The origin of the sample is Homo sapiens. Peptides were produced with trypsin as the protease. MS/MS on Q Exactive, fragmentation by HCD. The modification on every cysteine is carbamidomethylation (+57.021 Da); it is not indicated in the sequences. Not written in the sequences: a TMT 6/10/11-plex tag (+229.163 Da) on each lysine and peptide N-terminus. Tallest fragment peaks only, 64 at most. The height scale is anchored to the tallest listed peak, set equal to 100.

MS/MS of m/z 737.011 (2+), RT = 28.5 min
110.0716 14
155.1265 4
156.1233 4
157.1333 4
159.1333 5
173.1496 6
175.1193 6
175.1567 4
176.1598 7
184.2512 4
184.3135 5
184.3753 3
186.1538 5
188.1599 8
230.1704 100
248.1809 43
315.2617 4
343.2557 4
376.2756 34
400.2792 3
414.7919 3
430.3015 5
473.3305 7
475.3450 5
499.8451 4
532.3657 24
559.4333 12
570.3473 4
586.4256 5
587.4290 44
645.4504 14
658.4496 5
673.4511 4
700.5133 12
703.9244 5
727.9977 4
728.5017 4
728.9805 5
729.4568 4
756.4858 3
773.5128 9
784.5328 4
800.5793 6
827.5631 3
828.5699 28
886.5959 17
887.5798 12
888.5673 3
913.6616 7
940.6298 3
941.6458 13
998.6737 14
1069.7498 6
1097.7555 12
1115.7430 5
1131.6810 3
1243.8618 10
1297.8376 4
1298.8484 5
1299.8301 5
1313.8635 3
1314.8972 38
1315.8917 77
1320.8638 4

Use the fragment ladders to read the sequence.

A precursor at m/z 737.011 with charge 2+ means a neutral mass of 1472.007 Da.

y series read C-terminus first; origin at water plus a proton (19.018):
y1 376.2756: +357.2578 = K(+229.16)
y2 475.3450: +99.0694 = V
y3 532.3657: +57.0207 = G
y4 645.4504: +113.0847 = L/I
y5 773.5128: +128.0624 = Q
y6 886.5959: +113.0831 = L/I
Last y ion to MH+: 586.42 = K(+229.16) with the terminal +229.16

b-ion ladder, read starting at the N-terminus, from a single proton (1.007):
b1 587.4290: +586.4217 = K(+229.16) with the terminal +229.16
b2 700.5133: +113.0843 = L/I
b3 828.5699: +128.0566 = Q
b4 941.6458: +113.0759 = L/I
b5 998.6737: +57.0279 = G
b6 1097.7555: +99.0818 = V
Interval from the last b ion to the full peptide (MH+ less H2O): 357.25 = K(+229.16)

The peptide assignment is KLQIGVK, for which the calculated mass is 1472.006 Da. The ladders do not distinguish L from I.

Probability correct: 0.99
Peak labels:
| m/z | ion |
|---|---|
| 230.1704 | intact tag |
| 587.4290 | b1 |
| 376.2756 | y1 |
| 828.5699 | b3 |
| 532.3657 | y3 |
| 886.5959 | y6 |
| 645.4504 | y4 |
| 998.6737 | b5 |
| 941.6458 | b4 |
| 559.4333 | a1 |
| 700.5133 | b2 |
| 1097.7555 | b6 |
| 773.5128 | y5 |
| 913.6616 | a4 |
| 800.5793 | a3 |
| 1069.7498 | a6 |
| 475.3450 | y2 |
| 728.5017 | precursor-NH3++ |
| 727.9977 | precursor-H2O++ |
| 499.8451 | b5++ |
| 756.4858 | y5-NH3 |